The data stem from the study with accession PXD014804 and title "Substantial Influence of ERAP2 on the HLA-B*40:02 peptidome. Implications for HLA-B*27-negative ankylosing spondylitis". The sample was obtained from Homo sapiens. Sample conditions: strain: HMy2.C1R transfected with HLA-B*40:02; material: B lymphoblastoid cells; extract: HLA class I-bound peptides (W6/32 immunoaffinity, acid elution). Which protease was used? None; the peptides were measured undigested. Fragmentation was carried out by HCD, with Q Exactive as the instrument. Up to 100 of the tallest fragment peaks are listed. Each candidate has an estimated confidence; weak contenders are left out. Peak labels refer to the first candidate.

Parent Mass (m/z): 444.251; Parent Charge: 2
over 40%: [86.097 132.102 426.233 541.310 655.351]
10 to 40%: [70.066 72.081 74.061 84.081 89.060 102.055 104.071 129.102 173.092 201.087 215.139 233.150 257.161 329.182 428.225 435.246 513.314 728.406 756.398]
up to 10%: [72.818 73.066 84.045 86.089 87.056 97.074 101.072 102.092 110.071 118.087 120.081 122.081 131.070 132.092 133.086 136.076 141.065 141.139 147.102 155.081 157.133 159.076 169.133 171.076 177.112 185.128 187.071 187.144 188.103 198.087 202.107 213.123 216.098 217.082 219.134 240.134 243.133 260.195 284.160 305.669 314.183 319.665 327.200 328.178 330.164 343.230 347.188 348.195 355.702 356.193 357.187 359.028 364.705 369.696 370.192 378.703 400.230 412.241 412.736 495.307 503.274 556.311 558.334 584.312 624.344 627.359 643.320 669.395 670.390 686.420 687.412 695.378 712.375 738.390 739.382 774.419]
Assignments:
  86.097 immonium L/I
  655.351 b6+
  132.102 y1+
  541.310 b5+
  74.061 immonium T
  233.150 y2+
  756.398 b7+
  173.092 a2+
  435.246 prec-H2O++
  728.406 a7+
  329.182 y3-H2O+
  513.314 a5+
  201.087 b2+
  102.055 immonium E
  215.139 y2-H2O+
  428.225 b4+
  216.098 NT internal
  738.390 b7-H2O+
  378.703 b7++
  369.696 b7-H2O++
  370.192 b7-NH3++
  87.056 immonium N
  330.164 y3-NH3+
  84.045 immonium E-H2O
  627.359 a6+
  687.412 y6+
  357.187 b3+
  670.390 y6-NH3+
  347.188 y3+
  669.395 y6-H2O+
  319.665 b6-NH3++
  400.230 a4+
  188.103 NT-CO internal
  328.178 b6++
  198.087 NT-H2O internal
  157.133 AI-CO internal
  185.128 AI internal
Shortlist:
#1 AERAINTL | 0.99
Molecular formula: C37H66N12O13
Monoisotopic mass: 886.4872 Da
Share of listed intensity explained: 61%
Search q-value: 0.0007
Source protein: ELAV-like protein 1 (ELAVL1, Q15717)
Position in protein: 74-81
Taxon: Homo sapiens
Measured neutral mass: 886.487 Da